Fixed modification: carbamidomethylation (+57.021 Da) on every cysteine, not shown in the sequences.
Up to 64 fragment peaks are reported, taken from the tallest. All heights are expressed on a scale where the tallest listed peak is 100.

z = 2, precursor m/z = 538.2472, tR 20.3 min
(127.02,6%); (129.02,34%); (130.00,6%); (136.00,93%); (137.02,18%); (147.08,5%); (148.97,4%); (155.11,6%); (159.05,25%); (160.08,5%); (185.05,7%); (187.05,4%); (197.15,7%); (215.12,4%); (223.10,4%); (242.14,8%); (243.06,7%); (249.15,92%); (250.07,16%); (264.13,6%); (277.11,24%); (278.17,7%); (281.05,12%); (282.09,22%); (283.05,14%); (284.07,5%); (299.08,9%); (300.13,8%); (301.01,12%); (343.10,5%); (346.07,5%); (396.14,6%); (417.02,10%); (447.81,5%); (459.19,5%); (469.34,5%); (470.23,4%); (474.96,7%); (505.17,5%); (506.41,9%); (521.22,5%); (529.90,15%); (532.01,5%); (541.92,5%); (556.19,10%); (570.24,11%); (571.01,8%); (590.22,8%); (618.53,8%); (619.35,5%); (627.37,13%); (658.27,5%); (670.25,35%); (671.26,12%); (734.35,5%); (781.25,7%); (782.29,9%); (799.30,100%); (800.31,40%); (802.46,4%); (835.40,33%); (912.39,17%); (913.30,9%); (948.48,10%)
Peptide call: YLENCNPR[Label:13C(6)15N(4)] (confident)
Elemental formula: C38[13C]6H68N10[15N]4O15S | Monoisotopic mass: 1074.4792 Da | Explained intensity: 43% | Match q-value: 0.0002 | Taxon: Saccharomyces cerevisiae | Neutral mass: 1074.480 Da | Order not fixed by the main ion series: none
Peak identities:
185.05: y1
249.15: a2
264.13: y2-H2O
277.11: b2
282.09: y2
396.14: y3
556.19: y4
670.25: y5
671.26: y5 isotope
781.25: y6-H2O
782.29: y6-NH3
799.30: y6
800.31: y6 isotope
912.39: y7
913.30: y7 isotope

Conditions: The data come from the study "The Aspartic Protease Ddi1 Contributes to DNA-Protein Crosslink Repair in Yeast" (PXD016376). The sample material stems from Saccharomyces cerevisiae. The study asks whether the conserved aspartic protease Ddi1 helps repair DNA-protein crosslinks in budding yeast. Chromatin from yeast lacking WSS1 and DDI1, complemented with either wild-type DDI1 or the protease-dead ddi1-D220A and treated with hydroxyurea, was compared by SILAC proteomics. Conditions of this sample: material: chromatin fraction. The enzyme used for digestion was trypsin. Data were collected with HCD fragmentation on Orbitrap Fusion. Expect fragment mass errors of up to 0.5 m/z.